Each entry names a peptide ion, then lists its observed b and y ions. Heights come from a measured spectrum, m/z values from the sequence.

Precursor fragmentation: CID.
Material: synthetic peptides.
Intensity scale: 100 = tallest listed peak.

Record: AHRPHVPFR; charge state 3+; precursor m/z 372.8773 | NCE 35
175.119:4 y(1)
209.103:8 b(2)
210.124:9 y(3)(2+)
259.658:5 y(4)(2+)
300.162:44 b(5)(2+)
322.187:3 y(2)
328.187:4 y(5)(2+)
349.696:100 b(6)(2+)
365.204:3 b(3)
419.240:95 y(3)
454.764:22 y(7)(2+)
471.756:1 b(8)(2+)
518.309:8 y(4)
523.294:9 y(8)(2+)
599.316:19 b(5)
698.385:3 b(6)

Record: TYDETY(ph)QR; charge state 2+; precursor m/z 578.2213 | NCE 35
265.118:20 b(2)
303.178:5 y(2)
380.145:14 b(3)
446.166:5 y(6)(2+)
509.188:8 b(4)
527.698:6 y(7)(2+)
546.207:16 y(3)
610.235:3 b(5)
647.255:24 y(4)
776.297:10 y(5)
853.265:2 b(6)
891.324:100 y(6)
981.324:1 b(7)

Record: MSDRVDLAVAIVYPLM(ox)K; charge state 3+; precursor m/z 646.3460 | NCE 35
294.148:2 y(2)
383.712:3 y(6)(2+)
407.232:2 y(3)
440.254:7 y(7)(2+)
444.716:6 b(8)(2+)
475.773:6 y(8)(2+)
494.250:14 b(9)(2+)
504.285:66 y(4)
525.307:4 y(9)(2+)
529.769:33 b(10)(2+)
586.311:100 b(11)(2+)
589.276:4 b(5)
617.367:4 y(11)(2+)
635.845:74 b(12)(2+)
667.348:90 y(5)
704.303:3 b(6)
717.376:54 b(13)(2+)
765.903:2 b(14)(2+)
766.417:63 y(6)
802.466:1 y(14)(2+)
817.387:1 b(7)
859.979:1 y(15)(2+)
879.501:20 y(7)
888.424:7 b(8)
895.963:12 b(16)(2+)
903.495:2 y(16)(2+)
950.538:11 y(8)
987.493:9 b(9)
1049.606:1 y(9)
1058.530:16 b(10)
1171.614:4 b(11)

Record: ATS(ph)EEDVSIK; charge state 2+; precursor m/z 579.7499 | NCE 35
173.092:11 b(2)
260.197:15 y(2)
281.166:1 y(5)(2+)
340.090:5 b(3)
345.687:3 y(6)(2+)
347.229:93 y(3)
446.297:43 y(4)
469.133:10 b(4)
493.708:13 y(8)(2+)
544.231:49 y(9)(2+)
561.324:100 y(5)
598.176:10 b(5)
690.367:71 y(6)
713.203:28 b(6)
812.271:18 b(7)
819.409:29 y(7)
899.303:7 b(8)
986.408:78 y(8)
1012.387:10 b(9)

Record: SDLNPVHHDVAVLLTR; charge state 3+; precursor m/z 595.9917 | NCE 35
175.119:1 y(1)
203.066:1 b(2)
276.167:2 y(2)
316.150:5 b(3)
389.251:8 y(3)
430.193:7 b(4)
450.720:2 b(8)(2+)
502.335:16 y(4)
508.233:11 b(9)(2+)
512.301:7 y(9)(2+)
527.246:5 b(5)
557.767:27 b(10)(2+)
580.830:19 y(10)(2+)
601.403:9 y(5)
626.314:1 b(6)
630.365:4 y(11)(2+)
642.820:18 b(12)(2+)
672.440:27 y(6)
678.891:100 y(12)(2+)
699.362:7 b(13)(2+)
735.912:69 y(13)(2+)
755.904:5 b(14)(2+)
763.373:2 b(7)
771.509:7 y(7)
792.454:19 y(14)(2+)
806.428:1 b(15)(2+)
849.968:1 y(15)(2+)
886.536:4 y(8)
900.432:2 b(8)
1015.459:1 b(9)
1023.595:3 y(9)

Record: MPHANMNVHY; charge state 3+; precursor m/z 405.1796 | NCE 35
182.081:6 y(1)
276.123:2 b(5)(2+)
319.140:3 y(2)
332.150:3 y(5)(2+)
341.644:1 b(6)(2+)
366.159:2 b(3)
389.171:11 y(6)(2+)
398.665:4 b(7)(2+)
418.208:5 y(3)
493.219:2 y(8)(2+)
516.729:9 b(9)(2+)
532.251:11 y(4)
541.745:100 y(9)(2+)
551.240:4 b(5)
663.292:2 y(5)
848.372:1 y(7)

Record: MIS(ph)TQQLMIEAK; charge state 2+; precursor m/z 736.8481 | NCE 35
218.150:15 y(2)
245.132:12 b(2)
347.193:43 y(3)
412.130:14 b(3)
416.733:4 y(7)(2+)
460.277:68 y(4)
480.763:5 y(8)(2+)
513.178:2 b(4)
531.287:4 y(9)(2+)
591.317:67 y(5)
614.786:20 y(10)(2+)
641.236:25 b(5)
671.328:40 y(11)(2+)
704.401:100 y(6)
769.295:15 b(6)
832.460:42 y(7)
882.379:13 b(7)
960.518:30 y(8)
1013.420:12 b(8)
1061.566:17 y(9)
1126.504:13 b(9)
1228.564:75 y(10)
1255.546:13 b(10)
1326.583:7 b(11)

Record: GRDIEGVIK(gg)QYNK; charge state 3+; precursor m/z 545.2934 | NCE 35
212.613:2 y(3)(2+)
214.130:1 b(2)
261.156:15 y(2)
276.642:1 y(4)(2+)
286.145:1 b(5)(2+)
314.656:2 b(6)(2+)
329.157:4 b(3)
364.190:16 b(7)(2+)
397.711:24 y(5)(2+)
420.732:6 b(8)(2+)
424.219:20 y(3)
442.241:7 b(4)
454.253:70 y(6)(2+)
503.788:6 y(7)(2+)
532.298:7 y(8)(2+)
552.278:16 y(4)
571.283:25 b(5)
596.820:6 y(9)(2+)
605.831:8 b(10)(2+)
628.305:25 b(6)
653.362:3 y(10)(2+)
687.362:17 b(11)(2+)
710.875:3 y(11)(2+)
727.373:100 b(7)
744.384:48 b(12)(2+)
788.926:1 y(12)(2+)
794.416:56 y(5)
840.457:43 b(8)
907.500:19 y(6)
1063.589:1 y(8)
1082.595:1 b(9)

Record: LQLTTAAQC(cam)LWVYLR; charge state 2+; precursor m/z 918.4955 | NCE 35
288.203:12 y(2)
355.234:7 b(3)
451.266:100 y(3)
456.282:9 b(4)
550.335:89 y(4)
557.329:5 b(5)
569.297:4 y(8)(2+)
628.366:20 b(6)
690.858:3 y(11)(2+)
699.404:14 b(7)
736.414:75 y(5)
741.382:2 y(12)(2+)
797.924:35 y(13)(2+)
827.462:22 b(8)
849.498:27 y(6)
861.953:3 y(14)(2+)
987.493:10 b(9)
1009.529:69 y(7)
1100.577:30 b(10)
1137.587:76 y(8)
1208.625:89 y(9)
1279.662:44 y(10)
1286.656:35 b(11)
1380.709:32 y(11)
1385.725:51 b(12)
1481.757:28 y(12)
1548.788:11 b(13)
1594.841:18 y(13)
1661.872:6 b(14)